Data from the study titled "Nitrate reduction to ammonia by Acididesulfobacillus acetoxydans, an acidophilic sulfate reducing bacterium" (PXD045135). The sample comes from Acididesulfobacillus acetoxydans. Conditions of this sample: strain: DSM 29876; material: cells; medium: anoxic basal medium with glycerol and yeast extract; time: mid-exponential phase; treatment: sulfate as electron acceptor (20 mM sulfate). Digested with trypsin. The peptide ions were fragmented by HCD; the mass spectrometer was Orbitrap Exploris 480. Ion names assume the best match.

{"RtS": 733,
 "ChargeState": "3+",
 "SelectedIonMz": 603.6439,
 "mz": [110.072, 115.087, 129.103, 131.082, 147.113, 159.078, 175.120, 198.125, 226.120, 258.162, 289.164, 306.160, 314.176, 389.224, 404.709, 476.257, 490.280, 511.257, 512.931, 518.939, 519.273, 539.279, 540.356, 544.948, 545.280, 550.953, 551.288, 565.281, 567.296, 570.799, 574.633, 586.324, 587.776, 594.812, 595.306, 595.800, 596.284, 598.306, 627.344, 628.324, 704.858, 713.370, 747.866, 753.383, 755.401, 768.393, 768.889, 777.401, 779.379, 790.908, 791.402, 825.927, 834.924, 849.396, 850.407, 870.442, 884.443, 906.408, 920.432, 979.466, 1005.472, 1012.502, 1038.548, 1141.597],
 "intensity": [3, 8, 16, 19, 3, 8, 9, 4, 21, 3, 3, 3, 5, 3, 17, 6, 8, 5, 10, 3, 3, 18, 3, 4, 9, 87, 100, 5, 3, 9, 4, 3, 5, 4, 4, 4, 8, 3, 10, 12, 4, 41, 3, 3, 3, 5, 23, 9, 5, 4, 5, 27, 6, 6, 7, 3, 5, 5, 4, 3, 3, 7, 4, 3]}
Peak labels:
ion	m/z
H immonium	110.072
a2	131.082
b2	159.078
y1	175.120
y2	306.160
y5++	314.176
y4	490.280
internal PQGLD	511.257
y14+++	550.953
y14+++ iso1	551.288
y9++	570.799
y15+++	574.633
y5	627.344
y10++	628.324
y12-NH3++	704.858
y12++	713.370
y6	755.401
y13-H2O++	768.393
y13-NH3++	768.889
y13++	777.401
y14++	825.927
y7	884.443
y8	1012.502
Candidates, best first: {"SAPQGLDKQEQHALMR": "99%"}
PTMs: none; Precursor error: +5.5 ppm; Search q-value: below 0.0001; Organism: Acididesulfobacillus acetoxydans; Observed mass: 1807.910 Da